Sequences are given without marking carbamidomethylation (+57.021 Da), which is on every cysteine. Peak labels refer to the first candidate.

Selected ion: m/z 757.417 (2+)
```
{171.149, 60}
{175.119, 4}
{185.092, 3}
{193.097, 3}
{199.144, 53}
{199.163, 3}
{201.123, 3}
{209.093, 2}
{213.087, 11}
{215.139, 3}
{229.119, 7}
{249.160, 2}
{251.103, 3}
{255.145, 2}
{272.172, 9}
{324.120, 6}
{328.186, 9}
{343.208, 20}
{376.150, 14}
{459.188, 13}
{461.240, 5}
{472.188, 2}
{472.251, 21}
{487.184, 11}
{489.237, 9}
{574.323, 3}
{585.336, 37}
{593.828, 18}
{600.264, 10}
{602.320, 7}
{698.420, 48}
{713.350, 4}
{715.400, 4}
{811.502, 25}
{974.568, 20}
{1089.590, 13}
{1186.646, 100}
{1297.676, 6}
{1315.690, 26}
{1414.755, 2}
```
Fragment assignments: 1186.646 y10, 171.149 a2, 199.144 b2, 698.420 y6, 585.336 y5, 1315.690 y11, 811.502 y7, 472.251 y4, 974.568 y8, 343.208 y3, 593.828 y10++, 376.150 internal PDY, 1089.590 y9, 213.087 internal PD, 489.237 internal PDYL, 272.172 y2, 328.186 b3, 602.320 internal PDYLL, 229.119 internal VE, 1297.676 y11-H2O, 175.119 y1, 715.400 internal PDYLLL, 185.092 internal PD-CO, 201.123 internal VE-CO, 1414.755 y12, 255.145 y2-NH3
Matches:
  VVEPDYLLLEAPR | almost certain, 99%
PTMs: none
Elemental formula: C70H112N16O21
Calculated mass: 1512.8188 Da
Matched intensity: 89%
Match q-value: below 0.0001
From protein: Ferredoxin oxidoreductase alpha subunit (forA2, O67229)
Location: 6-18
Protein's organism: Aquifex aeolicus
Order not shown by the fragments: none

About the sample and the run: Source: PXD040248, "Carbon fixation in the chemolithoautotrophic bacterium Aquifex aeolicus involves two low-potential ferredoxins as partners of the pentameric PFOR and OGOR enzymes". The biological source of the sample is Aquifex aeolicus. Recorded for this sample: strain: VF5; material: cells; medium: SME mineral medium with H2/CO2 and thiosulfate; time: late exponential phase; extract: soluble fraction. Digestion was done with trypsin. Spectra were acquired by HCD fragmentation; the instrument was Q Exactive.